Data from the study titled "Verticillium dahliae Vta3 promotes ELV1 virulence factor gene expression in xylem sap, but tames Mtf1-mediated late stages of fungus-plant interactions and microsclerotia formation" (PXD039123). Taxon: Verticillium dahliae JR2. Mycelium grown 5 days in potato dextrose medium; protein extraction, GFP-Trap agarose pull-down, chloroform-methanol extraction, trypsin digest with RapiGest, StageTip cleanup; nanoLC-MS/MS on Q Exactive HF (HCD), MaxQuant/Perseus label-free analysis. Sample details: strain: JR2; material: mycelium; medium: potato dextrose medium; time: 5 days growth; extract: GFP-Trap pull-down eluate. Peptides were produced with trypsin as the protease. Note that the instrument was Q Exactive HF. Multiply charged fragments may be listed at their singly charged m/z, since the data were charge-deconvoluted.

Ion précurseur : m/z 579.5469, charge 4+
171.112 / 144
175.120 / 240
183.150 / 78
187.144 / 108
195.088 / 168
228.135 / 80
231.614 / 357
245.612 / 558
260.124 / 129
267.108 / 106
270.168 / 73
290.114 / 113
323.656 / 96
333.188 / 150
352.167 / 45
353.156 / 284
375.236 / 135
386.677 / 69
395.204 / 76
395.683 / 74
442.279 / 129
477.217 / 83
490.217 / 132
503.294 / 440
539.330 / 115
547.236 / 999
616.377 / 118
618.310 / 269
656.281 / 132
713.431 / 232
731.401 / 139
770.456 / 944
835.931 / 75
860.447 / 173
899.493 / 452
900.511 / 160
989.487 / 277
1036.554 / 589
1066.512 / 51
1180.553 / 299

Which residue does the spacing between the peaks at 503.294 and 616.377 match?
Delta = 113.083; match: leucine or isoleucine (L/I) (residue mass 113.084).

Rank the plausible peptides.
HGTGHGVGSYLNVHEGPIGIGTR
Match probability: 99%

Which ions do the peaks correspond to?
internal IG 171.112, y1 175.120, b2 195.088, internal LN 228.135, b5²⁺ 245.612, internal HE 267.108, b7²⁺ 323.656, y3 333.188, b8²⁺ 352.167, b4 353.156, b9-H2O²⁺ 386.677, b9²⁺ 395.683, b10²⁺ 477.217, b5 490.217, y5 503.294, b6 547.236, y6 616.377, y7 713.431, y8 770.456, y9 899.493, y10 1036.554, b11 1066.512, b12 1180.553

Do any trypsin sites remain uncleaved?
No site was missed.

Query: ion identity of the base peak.
m/z 547.236, ion b6, the first 6 residues (HGTGHG), charge 1+.